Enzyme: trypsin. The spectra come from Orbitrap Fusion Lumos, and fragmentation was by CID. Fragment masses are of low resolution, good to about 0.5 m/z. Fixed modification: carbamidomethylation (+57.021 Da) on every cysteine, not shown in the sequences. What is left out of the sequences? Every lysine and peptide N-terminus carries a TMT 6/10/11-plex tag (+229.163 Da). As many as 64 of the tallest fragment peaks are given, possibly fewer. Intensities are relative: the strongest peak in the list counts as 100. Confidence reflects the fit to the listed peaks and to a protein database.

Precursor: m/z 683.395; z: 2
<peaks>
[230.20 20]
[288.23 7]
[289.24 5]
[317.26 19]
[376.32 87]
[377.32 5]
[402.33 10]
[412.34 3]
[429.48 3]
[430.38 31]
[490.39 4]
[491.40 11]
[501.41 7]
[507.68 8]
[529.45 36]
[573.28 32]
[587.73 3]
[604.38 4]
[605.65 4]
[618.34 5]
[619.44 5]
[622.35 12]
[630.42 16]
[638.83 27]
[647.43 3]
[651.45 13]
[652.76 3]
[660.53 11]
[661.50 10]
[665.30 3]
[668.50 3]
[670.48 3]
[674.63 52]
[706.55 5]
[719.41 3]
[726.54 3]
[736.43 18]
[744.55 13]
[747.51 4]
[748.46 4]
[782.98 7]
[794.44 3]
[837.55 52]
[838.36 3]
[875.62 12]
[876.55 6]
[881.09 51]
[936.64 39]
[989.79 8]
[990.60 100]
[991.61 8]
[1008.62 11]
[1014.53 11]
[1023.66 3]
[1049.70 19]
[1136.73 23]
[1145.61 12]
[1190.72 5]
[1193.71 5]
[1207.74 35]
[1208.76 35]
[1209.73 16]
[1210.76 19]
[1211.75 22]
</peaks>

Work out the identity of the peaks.
376.32  y(1) +K
491.40  y(2) +D
622.35  y(3) +M
736.43  y(4) +N
837.55  y(5) +T
936.64  y(6) +V
1049.70  y(7) +I
317.26  b(1) +S
430.38  b(2) +I
529.45  b(3) +V
630.42  b(4) +T
744.55  b(5) +N
875.62  b(6) +M
990.60  b(7) +D
604.38  y(3)-18
719.41  y(4)-17
412.34  b(2)-18
726.54  b(5)-18
402.33  a(2)
501.41  a(3)
674.63  precursor-18^2
377.32  y(1) isotope
838.36  y(5) isotope
876.55  b(6) isotope
991.61  b(7) isotope

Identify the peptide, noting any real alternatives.
SIVTNMDK (secure)

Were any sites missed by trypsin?
Missed sites: 0.

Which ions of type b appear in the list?
b1, b2, b3, b4, b5, b6 and b7.